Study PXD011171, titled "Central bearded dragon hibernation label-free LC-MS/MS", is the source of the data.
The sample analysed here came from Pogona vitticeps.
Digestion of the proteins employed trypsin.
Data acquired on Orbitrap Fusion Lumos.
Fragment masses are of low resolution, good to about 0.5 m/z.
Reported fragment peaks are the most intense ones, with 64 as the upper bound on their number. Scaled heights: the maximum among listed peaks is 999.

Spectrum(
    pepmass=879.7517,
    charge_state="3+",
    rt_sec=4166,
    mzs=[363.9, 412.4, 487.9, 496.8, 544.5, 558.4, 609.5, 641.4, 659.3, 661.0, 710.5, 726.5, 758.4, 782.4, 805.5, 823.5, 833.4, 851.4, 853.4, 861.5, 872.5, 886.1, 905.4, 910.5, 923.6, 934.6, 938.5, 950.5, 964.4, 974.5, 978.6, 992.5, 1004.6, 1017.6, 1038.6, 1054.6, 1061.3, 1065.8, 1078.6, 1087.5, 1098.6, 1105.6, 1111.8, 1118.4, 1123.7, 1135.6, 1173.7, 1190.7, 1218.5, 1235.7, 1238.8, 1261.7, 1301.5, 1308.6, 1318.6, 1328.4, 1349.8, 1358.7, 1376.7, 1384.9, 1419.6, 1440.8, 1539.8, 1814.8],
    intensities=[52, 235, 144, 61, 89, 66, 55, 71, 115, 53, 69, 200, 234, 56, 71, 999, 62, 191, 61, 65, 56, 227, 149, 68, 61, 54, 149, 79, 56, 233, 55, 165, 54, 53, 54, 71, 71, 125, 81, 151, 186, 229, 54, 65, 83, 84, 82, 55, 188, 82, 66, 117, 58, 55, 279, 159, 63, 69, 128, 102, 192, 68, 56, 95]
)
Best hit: HGGEDYVFSLLTGYC[+57.0215]DPPAGVNLR - 0.99
Monoisotopic mass: 2636.2329 Da | Precursor error: +0.1 ppm | Explained intensity: 62% | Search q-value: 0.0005 | Measured neutral mass: 2636.233 Da
Interpreted peaks: 363.9: y7 2+, 412.4: y8 2+, 487.9: b9-H2O 2+, 496.8: b9 2+, 558.4: y5, 659.3: b6, 710.5: y13 2+, 726.5: y7, 758.4: b7, 805.5: y8-H2O, 823.5: y8, 905.4: b8, 938.5: y9, 974.5: b9-H2O, 992.5: b9, 1087.5: b10-H2O, 1098.6: y10, 1105.6: b10, 1190.7: a11, 1218.5: b11, 1261.7: y11, 1318.6: y12, 1358.7: b13-H2O, 1376.7: b13, 1419.6: y13, 1539.8: b14, 1814.8: b16